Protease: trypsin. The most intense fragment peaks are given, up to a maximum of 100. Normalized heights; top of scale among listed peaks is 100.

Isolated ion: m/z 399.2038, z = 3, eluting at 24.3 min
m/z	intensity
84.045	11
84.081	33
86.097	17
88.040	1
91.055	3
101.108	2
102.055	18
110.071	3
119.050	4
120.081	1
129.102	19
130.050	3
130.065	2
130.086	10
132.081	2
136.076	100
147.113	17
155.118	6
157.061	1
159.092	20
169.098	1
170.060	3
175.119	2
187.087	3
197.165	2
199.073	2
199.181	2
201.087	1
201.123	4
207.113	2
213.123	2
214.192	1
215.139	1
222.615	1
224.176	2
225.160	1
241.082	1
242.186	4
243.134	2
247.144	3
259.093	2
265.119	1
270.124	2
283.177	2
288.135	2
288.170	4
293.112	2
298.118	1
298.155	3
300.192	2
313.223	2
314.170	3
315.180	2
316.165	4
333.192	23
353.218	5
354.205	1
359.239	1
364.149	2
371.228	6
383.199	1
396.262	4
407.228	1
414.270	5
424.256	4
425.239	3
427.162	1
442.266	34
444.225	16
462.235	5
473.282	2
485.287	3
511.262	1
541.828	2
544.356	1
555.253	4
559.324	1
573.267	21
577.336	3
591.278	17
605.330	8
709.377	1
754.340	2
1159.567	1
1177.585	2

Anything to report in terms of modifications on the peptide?
No reportable modification.

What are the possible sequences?
KLEAYEEWK
Chance of being right: 99%

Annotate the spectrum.
y1 147.113
y2 333.192
y3 462.235
y4 591.278
y5 754.340
b2 242.186
b3 371.228
b4 442.266
b5 605.330
y1-H2O 129.102
y1-NH3 130.086
y2-H2O 315.180
y2-NH3 316.165
y3-H2O 444.225
y3-H2O(2+) 222.615
y4-H2O 573.267
b2-H2O 224.176
b2-NH3 225.160
b3-H2O 353.218
b3-NH3 354.205
b4-H2O 424.256
b4-NH3 425.239
b4-NH3(2+) 213.123
a1 101.108
a2 214.192
a4 414.270
a5 577.336
int(EA) 201.087
int(LE-CO) 215.139
int(EE-H2O) 241.082
int(LE) 243.134
int(EE) 259.093
int(YE-CO) 265.119
int(YE) 293.112
int(LEA) 314.170
int(EAY) 364.149
Imm-E-H2O 84.045
Imm-K-NH3 84.081
Imm-L/I 86.097
Imm-E 102.055
Imm-Y 136.076
Imm-W 159.092

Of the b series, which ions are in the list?
b2, b3, b4 and b5.

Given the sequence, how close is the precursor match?
The calculated m/z comes out at 399.2046, for an error of -2.1 ppm.

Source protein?
DEAD/DEAH box helicase (SMACR_01134, A0A8S8ZM46), residues 1146 to 1154.